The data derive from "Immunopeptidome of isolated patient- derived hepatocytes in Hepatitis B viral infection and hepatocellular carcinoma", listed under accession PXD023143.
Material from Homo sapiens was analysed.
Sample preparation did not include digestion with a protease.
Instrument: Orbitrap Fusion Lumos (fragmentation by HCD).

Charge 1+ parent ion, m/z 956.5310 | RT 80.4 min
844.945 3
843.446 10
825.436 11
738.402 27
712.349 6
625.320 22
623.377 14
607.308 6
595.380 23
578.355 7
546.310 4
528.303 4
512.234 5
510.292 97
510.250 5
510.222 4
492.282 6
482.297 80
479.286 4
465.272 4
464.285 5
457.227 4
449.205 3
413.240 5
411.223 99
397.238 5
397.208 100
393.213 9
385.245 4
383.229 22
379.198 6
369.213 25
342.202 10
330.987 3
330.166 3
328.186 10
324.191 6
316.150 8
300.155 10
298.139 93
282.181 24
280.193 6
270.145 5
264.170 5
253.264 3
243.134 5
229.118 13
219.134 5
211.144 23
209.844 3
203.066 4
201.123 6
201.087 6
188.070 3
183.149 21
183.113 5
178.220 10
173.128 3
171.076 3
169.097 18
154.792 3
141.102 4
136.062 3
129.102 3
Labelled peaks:
219.13: y(2) +SL
546.31: y(5) +VLD
843.45: y(8) +PAE
211.14: b(2) +LP
282.18: b(3) +A
411.22: b(4) +E
510.29: b(5) +V
623.38: b(6) +L
738.40: b(7) +D
825.44: b(8) +S
201.12: y(2)-H2O
316.15: y(3)-H2O
528.30: y(5)-H2O
393.21: b(4)-H2O
492.28: b(5)-H2O
183.15: a(2)
383.23: a(4)
482.30: a(5)
595.38: a(6)
298.14: int PAE
300.16: int AEV
324.19: int EVL-H2O
328.19: int VLD
342.20: int EVL
397.21: int PAEV
413.24: int AEVL
457.23: int EVLD
625.32: int PAEVLD
Peptide call: LPAEVLDSL
Reliability: confident
Modified residues: none
Elemental formula: C43H73N9O15
Share of listed intensity explained: 79%
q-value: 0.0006
From protein: Transforming growth factor-beta-induced protein ig-h3 (TGFBI, Q15582)
Residues whose order the peaks leave open: none